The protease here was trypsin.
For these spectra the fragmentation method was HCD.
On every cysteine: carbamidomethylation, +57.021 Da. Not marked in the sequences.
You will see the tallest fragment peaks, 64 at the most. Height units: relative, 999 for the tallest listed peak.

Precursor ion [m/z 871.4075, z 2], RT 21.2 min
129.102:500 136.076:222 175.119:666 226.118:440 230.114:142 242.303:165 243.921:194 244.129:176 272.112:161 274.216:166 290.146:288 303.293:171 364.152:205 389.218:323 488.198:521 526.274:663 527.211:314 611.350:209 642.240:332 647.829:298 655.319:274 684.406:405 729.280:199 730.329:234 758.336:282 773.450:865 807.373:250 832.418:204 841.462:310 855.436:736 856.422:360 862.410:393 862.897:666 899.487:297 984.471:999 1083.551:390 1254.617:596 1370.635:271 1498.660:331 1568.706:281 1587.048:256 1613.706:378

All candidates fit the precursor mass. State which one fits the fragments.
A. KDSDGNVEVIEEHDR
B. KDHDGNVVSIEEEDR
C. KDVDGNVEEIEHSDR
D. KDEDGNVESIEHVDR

(D)
Matched b and y ion counts: 5 for A, 5 for B, 5 for C and 14 for D.

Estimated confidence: confident, 99%
Assignments:
m/z 175.119: y1
m/z 290.146: y2
m/z 389.218: y3
m/z 526.274: y4
m/z 655.319: y5
m/z 855.436: y7
m/z 984.471: y8
m/z 1083.551: y9
m/z 1254.617: y11
m/z 1498.660: y13
m/z 1613.706: y14
m/z 244.129: b2
m/z 488.198: b4
m/z 758.336: b7
m/z 226.118: b2-H2O
m/z 527.211: b5-H2O
m/z 642.240: b6-NH3
m/z 862.410: p-H2O++
m/z 862.897: p-NH3++